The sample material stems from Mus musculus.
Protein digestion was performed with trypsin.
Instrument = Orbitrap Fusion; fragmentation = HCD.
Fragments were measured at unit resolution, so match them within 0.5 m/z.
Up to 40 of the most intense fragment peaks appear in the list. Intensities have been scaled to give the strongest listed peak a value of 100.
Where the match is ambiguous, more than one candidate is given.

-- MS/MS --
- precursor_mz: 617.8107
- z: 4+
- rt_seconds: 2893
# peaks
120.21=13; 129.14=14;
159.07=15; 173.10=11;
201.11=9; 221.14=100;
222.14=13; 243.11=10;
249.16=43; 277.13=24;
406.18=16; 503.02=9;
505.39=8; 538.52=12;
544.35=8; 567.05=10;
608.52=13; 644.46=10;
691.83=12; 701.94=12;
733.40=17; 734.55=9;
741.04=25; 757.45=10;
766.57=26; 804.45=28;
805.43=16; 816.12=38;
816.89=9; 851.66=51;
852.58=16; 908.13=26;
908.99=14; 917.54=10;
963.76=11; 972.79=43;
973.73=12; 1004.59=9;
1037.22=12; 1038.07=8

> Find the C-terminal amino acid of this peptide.
That is lysine (K).

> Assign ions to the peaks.
644.46: y11++, 701.94: y12++ +D, 766.57: y13++ +E, 816.12: y14++ +V, 544.35: y14+++, 851.66: y15++ +A, 908.13: y16++ +L, 972.79: y17++ +E, 1037.22: y18++ +E, 691.83: y18+++, 741.04: y19+++ +F, 249.16: b2 +TF, 129.14: y1-H2O, 221.14: a2, 757.45: y6-NH3 or y13-H2O++, 120.21: imm F

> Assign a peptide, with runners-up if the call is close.
TFFEELAVEDKQAGEEEKLQK, probability 0.99

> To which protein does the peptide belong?
ATP-binding cassette sub-family F member 1 (Abcf1, Q6P542), residues 40 to 60.

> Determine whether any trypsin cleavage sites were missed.
Missed cleavage count: 2; located after K11 and K18.

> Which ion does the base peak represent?
You are looking at a2 at m/z 221.14, which corresponds to the first 2 residues (TF), charge 1+, minus CO.